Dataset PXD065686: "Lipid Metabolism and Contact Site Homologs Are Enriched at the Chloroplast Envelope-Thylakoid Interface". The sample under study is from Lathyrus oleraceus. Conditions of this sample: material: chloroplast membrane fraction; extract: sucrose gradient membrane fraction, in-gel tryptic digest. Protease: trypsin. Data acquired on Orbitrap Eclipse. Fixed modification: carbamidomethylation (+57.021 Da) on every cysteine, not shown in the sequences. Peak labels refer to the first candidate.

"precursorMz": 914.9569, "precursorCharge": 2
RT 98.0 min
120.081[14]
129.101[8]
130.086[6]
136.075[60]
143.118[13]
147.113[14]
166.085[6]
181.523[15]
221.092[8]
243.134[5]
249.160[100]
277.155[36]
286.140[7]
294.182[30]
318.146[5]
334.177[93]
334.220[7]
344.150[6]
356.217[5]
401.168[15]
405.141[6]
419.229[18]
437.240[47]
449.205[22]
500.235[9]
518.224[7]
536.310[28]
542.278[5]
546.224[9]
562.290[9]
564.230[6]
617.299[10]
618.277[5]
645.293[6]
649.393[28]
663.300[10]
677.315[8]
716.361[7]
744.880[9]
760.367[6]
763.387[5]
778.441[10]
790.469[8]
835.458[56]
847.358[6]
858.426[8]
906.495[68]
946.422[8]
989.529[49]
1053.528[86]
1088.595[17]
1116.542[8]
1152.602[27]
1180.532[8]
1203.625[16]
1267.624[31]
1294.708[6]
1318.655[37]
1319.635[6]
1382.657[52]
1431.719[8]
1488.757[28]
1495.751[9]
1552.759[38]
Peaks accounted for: 147.113 y1 | 294.182 y2 | 1152.602 y10 | 1267.624 y11 | 1382.657 y12 | 1495.751 y13 | 1552.759 y14 | 858.426 y15^2 | 277.155 b2 | 334.177 b3 | 562.290 b5 | 677.315 b6 | 129.101 y1-18 | 130.086 y1-17 | 1088.595 y10-64 | 1203.625 y11-64 | 1318.655 y12-64 | 1488.757 y14-64 | 249.160 a2 | 221.092 YG internal | 243.134 EL internal | 286.140 GLD internal | 401.168 GLDD internal | 449.205 YGLD internal | 120.081 F immonium | 136.075 Y immonium
Best hit: IYGLDDIM[+15.9949]AGELVEFK
How sure: fairly high
Other candidates: -
Mods: oxidation on M8 | Calculated monoisotopic mass: 1827.8965 Da | Mass error: +1.5 ppm | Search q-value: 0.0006 | Protein's organism: Pisum sativum | Observed mass: 1827.899 Da | Residues whose order the peaks leave open: I7-E14